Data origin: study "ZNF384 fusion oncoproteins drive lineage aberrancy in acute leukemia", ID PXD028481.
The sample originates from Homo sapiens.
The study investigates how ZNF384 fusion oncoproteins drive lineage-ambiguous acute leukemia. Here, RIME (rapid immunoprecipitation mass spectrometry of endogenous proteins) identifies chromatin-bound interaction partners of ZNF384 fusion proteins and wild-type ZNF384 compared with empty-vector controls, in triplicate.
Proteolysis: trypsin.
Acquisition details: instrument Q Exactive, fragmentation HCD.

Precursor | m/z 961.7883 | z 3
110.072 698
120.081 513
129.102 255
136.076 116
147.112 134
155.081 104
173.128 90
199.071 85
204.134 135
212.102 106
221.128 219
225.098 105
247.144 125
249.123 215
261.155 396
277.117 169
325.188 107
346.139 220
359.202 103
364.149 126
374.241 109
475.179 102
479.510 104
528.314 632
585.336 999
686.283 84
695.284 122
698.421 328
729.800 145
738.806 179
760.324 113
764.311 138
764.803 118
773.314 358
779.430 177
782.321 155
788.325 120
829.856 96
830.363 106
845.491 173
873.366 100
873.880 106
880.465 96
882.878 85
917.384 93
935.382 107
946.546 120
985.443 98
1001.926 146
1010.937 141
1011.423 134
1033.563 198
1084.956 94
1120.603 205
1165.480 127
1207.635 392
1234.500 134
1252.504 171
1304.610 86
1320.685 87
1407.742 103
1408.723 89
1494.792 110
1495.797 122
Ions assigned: imm. H at 110.072, imm. F at 120.081, y1-H2O at 129.102, y1 at 147.112, int(GP) at 155.081, y2 at 204.134, int(GPG) at 212.102, int(SH) at 225.098, a2 at 249.123, y3 at 261.155, b2 at 277.117, int(LGPG) at 325.188, b3-H2O at 346.139, b3 at 364.149, y4 at 374.241, b4-H2O at 475.179, y6 at 528.314, y7 at 585.336, b12-H2O++ at 686.283, b12++ at 695.284, y8 at 698.421, b13-H2O++ at 729.800, b13++ at 738.806, a7 at 760.324, b14-H2O++ at 773.314, b14++ at 782.321, b7 at 788.325, b15-H2O++ at 829.856, b15-H2O++ M+1 at 830.363, y9 at 845.491, b16-H2O++ at 873.366, b8-H2O at 917.384, b8 at 935.382, y10 at 946.546, b19-H2O++ at 1010.937, y11 at 1033.563, y12 at 1120.603, b10 at 1165.480, y13 at 1207.635, b11-H2O at 1234.500, b11 at 1252.504, y15 at 1407.742, y16 at 1494.792, y16 M+1 at 1495.797
Sequences that fit:
1) [Formyl]-TFSEGTHFTESHSSLSSSTFLGPGLGGK: likely
2) T[Formyl]FSEGTHFTESHSSLSSSTFLGPGLGGK: unlikely
Positional isomers that this scan does not fully resolve.
Protein's organism: Homo sapiens | Observed mass: 2882.343 Da